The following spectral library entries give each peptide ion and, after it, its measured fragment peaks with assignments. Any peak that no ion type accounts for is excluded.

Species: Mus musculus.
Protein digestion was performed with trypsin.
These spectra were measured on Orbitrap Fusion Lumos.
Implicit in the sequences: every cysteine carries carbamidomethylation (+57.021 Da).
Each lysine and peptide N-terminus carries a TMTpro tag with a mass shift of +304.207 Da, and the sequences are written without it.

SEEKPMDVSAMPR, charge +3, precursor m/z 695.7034
660.348(999) (y6),
1003.467(449) (y9),
255.144(304) (y2-NH3),
305.214(211) (intact tag),
1082.632(191) (b4),
175.118(173) (y1),
272.171(161) (y2),
1425.751(142) (b7),
344.127(117) (PMD internal),
561.281(112) (y5),
650.330(104) (b3),
775.373(82) (y7),
392.246(69) (b1),
521.288(60) (b2)
Confidence in the match: very high, 99%

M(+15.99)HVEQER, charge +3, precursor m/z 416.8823
110.071(999) (H immonium),
561.261(630) (y4),
175.118(533) (y1),
660.329(509) (y5),
305.214(329) (intact tag),
561.312(328) (a2),
525.309(308) (b2-CH4SO),
797.387(283) (y6),
432.219(220) (y3),
452.249(206) (b1),
158.092(168) (y1-NH3),
589.306(131) (b2),
543.251(128) (y4-H2O),
112.087(85) (R-NH3 immonium),
287.134(70) (y2-NH3),
415.193(69) (y3-NH3)
Confidence in the match: very high, 99%

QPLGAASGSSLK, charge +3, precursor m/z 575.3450
433.272(999) (b1),
700.430(979) (b4),
451.319(863) (y1),
771.467(461) (b5),
643.408(389) (b3),
564.403(288) (y2),
615.413(240) (a3),
530.324(219) (b2),
651.435(189) (y3),
305.214(181) (intact tag),
842.503(136) (b6),
795.488(100) (y5),
738.466(100) (y4),
882.519(80) (y6),
268.165(61) (PLG internal),
405.277(58) (a1),
743.472(58) (a5),
173.128(46) (SL-CO internal),
159.076(31) (AS internal),
201.123(30) (SL internal),
145.060(29) (SG internal)
Confidence in the match: very high, 99%

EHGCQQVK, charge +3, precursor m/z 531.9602
451.319(999) (y1),
571.315(881) (b2),
434.256(870) (b1),
628.336(648) (b3),
760.371(642) (a4),
788.366(441) (b4),
550.387(400) (y2),
110.071(346) (H immonium),
916.425(315) (b5),
543.320(305) (a2),
406.261(168) (a1),
305.214(152) (intact tag),
888.430(136) (a5),
661.419(125) (y3-NH3),
678.445(121) (y3),
1044.481(105) (b6)
Confidence in the match: very high, 99%

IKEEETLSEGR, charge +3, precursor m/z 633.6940
361.182(999) (y3),
175.118(980) (y1),
305.214(935) (intact tag),
232.140(810) (y2),
418.298(405) (b1),
662.346(384) (y6),
1899.058(375) (precursor),
158.092(332) (y1-NH3),
791.389(283) (y7),
619.366(265) (b5++),
920.430(236) (y8),
390.303(197) (a1)
Confidence in the match: very high, 99%